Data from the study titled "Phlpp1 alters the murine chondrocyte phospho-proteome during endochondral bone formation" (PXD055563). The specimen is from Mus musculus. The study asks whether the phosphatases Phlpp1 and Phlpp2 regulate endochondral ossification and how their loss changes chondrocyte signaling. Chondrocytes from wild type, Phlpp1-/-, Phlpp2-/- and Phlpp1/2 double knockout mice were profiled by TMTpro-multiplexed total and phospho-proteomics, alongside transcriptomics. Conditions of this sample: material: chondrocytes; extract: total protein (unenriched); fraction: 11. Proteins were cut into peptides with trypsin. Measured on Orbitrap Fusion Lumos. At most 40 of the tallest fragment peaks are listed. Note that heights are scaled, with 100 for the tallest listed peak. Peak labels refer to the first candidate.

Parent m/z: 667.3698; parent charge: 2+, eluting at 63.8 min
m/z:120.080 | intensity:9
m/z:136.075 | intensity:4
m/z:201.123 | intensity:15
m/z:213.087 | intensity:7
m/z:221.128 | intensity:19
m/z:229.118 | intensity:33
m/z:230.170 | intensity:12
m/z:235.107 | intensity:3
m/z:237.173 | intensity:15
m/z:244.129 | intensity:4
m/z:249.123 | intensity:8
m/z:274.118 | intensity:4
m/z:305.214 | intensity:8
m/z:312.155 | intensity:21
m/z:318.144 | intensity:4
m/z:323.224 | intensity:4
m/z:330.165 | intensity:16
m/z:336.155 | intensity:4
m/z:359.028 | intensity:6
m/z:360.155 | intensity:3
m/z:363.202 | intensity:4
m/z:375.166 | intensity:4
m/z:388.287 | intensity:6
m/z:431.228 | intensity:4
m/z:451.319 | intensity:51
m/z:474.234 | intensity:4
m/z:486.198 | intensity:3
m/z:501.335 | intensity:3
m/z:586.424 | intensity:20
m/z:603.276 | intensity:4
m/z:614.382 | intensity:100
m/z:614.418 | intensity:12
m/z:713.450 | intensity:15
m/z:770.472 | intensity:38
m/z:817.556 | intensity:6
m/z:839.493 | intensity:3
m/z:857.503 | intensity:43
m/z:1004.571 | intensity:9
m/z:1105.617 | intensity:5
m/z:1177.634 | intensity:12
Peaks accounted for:
451.319 → y1 +K[+304.2071]
614.382 → y2 +Y
713.450 → y3 +V
770.472 → y4 +G
857.503 → y5 +S
1004.571 → y6 +F
1105.617 → y7 +T
229.118 → b2 +VE
330.165 → b3 +T
839.493 → y5-H2O
312.155 → b3-H2O
603.276 → b6-H2O
201.123 → a2
221.128 → internal TF-CO
235.107 → internal FS
244.129 → internal SGV
249.123 → internal TF
318.144 → internal TFS-H2O
336.155 → internal TFS
120.080 → imm(F)
136.075 → imm(Y)
305.214 → intact tag
Peptide: VETFSGVYK[+304.2071]
Estimated probability: 0.99
Close rivals: none in contention
Modifications: a TMTpro tag on K9
Molecular formula: C56[13C]7H97N11[15N]2O18
Matched intensity: 77%
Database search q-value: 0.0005
From protein: Small ribosomal subunit protein eS7 (Rps7, P62082)
Residues: 170-178
Precursor neutral mass: 1332.725 Da
Residues whose order the peaks leave open: V1-E2